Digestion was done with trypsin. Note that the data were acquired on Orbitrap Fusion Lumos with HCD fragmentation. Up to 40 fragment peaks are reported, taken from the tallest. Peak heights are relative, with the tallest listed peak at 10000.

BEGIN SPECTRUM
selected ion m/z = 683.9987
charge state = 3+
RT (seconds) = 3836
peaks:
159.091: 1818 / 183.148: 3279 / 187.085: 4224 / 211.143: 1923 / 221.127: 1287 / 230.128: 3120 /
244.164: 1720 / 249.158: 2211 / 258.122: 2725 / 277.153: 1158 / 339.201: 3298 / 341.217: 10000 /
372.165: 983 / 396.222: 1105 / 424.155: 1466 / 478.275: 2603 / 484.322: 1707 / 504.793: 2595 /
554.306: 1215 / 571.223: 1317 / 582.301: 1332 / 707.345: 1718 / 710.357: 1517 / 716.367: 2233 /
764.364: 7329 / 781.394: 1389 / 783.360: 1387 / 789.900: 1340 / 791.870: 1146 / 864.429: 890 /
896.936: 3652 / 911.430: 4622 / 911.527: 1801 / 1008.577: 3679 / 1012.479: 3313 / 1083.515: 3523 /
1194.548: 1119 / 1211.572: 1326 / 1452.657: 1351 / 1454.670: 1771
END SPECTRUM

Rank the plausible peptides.
AWPLQGWQATFGGGDHPPK
P(correct): 0.99

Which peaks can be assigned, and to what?
W immonium (159.091), internal-PL-CO (183.148), internal-PL (211.143), a2 (230.128), y2 (244.164), b2 (258.122), internal-PLQ (339.201), y3 (341.217), internal-QGW (372.165), internal-PLQG (396.222), y4 (478.275), internal-PLQGW (582.301), y7 (707.345), internal-PLQGWQ (710.357), y8 (764.364), y15-NH3^2+ (783.360), y15^2+ (791.870), y17^2+ (896.936), y9 (911.430), y10 (1012.479), y11 (1083.515), y12-NH3 (1194.548), y12 (1211.572), y14 (1454.670)